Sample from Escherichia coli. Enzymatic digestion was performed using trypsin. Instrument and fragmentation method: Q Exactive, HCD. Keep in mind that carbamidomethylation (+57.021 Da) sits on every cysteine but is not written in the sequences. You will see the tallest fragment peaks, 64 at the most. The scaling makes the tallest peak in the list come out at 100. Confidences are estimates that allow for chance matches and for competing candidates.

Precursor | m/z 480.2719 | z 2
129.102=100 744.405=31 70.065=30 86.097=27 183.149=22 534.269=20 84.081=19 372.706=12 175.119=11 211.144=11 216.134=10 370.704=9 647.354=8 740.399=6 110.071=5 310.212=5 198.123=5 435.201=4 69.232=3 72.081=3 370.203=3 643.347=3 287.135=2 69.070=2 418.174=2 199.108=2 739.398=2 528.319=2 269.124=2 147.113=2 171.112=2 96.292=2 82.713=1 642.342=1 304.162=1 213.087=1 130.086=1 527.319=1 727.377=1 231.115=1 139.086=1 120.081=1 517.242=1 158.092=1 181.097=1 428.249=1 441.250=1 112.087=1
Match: SKPIVMER
Match probability: 99%
PTMs: none
Formula: C41H74N12O12S
Calculated mass: 958.5270 Da
Explained intensity: 60%
Bond coverage: 6 of 7
Source protein: Lipoyl synthase (lipA, P60718)
Protein positions: 2-9
Taxon: Escherichia coli
Neutral mass: 958.529 Da
Residues whose order the peaks leave open: S1-K2
Annotation:
129.102=100(none) 744.405=31(y_6) 70.065=30(imm P) 86.097=27(imm L/I) 183.149=22(PI-28 internal) 534.269=20(y_4) 84.081=19(imm K-17) 372.706=12(y_6(2+)) 175.119=11(y_1) 211.144=11(PI internal) 216.134=10(b_2) 370.704=9(none) 647.354=8(y_5) 740.399=6(none) 110.071=5(none) 310.212=5(PIV internal) 198.123=5(b_2-18) 435.201=4(y_3) 69.232=3(none) 72.081=3(imm V) 370.203=3(none) 643.347=3(none) 287.135=2(y_2-17) 69.070=2(none) 418.174=2(y_3-17) 199.108=2(b_2-17) 739.398=2(none) 528.319=2(none) 269.124=2(none) 147.113=2(none) 171.112=2(none) 96.292=2(none) 82.713=1(none) 642.342=1(none) 304.162=1(y_2) 213.087=1(none) 130.086=1(none) 527.319=1(none) 727.377=1(y_6-17) 231.115=1(VM internal) 139.086=1(none) 120.081=1(none) 517.242=1(y_4-17) 158.092=1(y_1-17) 181.097=1(none) 428.249=1(none) 441.250=1(PIVM internal) 112.087=1(imm R-17)